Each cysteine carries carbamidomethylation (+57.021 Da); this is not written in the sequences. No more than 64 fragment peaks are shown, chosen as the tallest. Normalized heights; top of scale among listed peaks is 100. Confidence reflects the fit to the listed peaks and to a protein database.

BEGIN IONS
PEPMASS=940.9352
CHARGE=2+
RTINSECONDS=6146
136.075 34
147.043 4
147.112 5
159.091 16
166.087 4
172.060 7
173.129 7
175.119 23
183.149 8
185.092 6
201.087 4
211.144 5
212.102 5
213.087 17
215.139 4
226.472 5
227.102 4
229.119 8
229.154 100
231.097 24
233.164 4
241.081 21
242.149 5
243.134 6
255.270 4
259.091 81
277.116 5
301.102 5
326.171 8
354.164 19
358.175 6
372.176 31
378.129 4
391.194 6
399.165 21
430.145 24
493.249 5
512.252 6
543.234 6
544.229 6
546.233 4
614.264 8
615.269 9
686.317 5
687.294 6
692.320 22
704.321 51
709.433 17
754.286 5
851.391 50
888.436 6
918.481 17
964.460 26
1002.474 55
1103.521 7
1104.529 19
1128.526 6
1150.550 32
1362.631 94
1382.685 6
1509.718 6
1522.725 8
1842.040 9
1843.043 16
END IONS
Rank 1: EELFPDWIFPSESER
Reliability: near certain
Modifications: none
Calculated mass: 1879.8628 Da
Precursor error: -3.7 ppm
Share of listed intensity explained: 53%
Bond coverage: 9 of 14
Taxon: Homo sapiens
Peak identities:
ion	m/z
y1	175.119
y3	391.194
y6	704.321
y7	851.391
y8	964.460
y9	1150.550
y11	1362.631
y12	1509.718
b2	259.091
b3	372.176
y6-18	686.317
y6-17	687.294
b2-18	241.081
b3-18	354.164
a2	231.097
PS internal	185.092
PD internal	213.087
EL-28 internal	215.139
EL internal	243.134
PDW internal	399.165
PDWI internal	512.252
FPDW internal	546.233
W immonium	159.091

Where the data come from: Organism of origin: Homo sapiens. Leukocyte subsets isolated from blood by positive magnetic enrichment of CD14, CD4, CD8, CD19 and CD56; quantitative proteome analysis by LC-MS/MS on a Q Exactive. The sample: clinical group: rheumatoid arthritis; material: CD14+ monocytes; treatment: tocilizumab; time: 4 months; method: LC-MS/MS Q Exactive. Fragmented using HCD.